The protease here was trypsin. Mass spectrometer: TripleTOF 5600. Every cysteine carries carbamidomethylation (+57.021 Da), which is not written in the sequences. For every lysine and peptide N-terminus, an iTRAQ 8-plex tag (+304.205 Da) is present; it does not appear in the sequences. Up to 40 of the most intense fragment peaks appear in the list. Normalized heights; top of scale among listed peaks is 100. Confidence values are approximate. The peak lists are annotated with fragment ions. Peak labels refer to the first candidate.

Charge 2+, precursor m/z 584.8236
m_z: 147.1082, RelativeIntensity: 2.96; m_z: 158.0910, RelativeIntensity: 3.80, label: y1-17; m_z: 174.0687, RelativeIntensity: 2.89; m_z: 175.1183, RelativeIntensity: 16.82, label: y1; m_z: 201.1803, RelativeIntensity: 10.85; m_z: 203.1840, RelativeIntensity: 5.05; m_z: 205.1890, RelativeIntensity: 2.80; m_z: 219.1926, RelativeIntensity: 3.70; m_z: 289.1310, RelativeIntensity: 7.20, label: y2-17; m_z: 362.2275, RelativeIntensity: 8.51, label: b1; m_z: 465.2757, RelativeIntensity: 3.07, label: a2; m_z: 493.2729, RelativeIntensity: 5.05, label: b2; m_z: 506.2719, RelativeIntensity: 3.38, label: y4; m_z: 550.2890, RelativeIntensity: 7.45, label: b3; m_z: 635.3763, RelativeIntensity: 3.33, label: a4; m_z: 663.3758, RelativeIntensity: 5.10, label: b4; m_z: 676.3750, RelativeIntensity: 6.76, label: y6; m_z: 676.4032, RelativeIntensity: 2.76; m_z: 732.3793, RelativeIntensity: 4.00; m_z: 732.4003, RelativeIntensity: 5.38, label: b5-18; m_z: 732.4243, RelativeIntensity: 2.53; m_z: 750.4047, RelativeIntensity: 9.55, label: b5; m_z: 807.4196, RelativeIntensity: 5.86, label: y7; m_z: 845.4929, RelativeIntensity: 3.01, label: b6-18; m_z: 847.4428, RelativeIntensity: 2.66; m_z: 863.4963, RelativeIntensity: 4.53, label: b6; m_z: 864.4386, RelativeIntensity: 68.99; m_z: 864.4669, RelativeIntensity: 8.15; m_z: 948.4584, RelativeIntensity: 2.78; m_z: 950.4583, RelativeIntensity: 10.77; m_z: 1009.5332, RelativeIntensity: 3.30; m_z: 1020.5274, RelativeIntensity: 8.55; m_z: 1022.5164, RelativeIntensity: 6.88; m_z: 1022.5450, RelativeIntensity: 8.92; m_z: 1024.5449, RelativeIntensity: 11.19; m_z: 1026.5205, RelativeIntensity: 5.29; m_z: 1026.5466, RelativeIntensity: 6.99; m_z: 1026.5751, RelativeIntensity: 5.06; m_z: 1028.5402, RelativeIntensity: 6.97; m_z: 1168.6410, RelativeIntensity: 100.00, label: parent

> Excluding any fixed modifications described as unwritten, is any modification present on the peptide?
None.

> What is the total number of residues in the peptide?
8 amino acid residues.

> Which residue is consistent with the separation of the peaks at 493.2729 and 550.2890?
The interval measures 57.0161 and matches glycine (G), residue mass 57.0215.

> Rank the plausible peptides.
GMGLSLMR (0.99)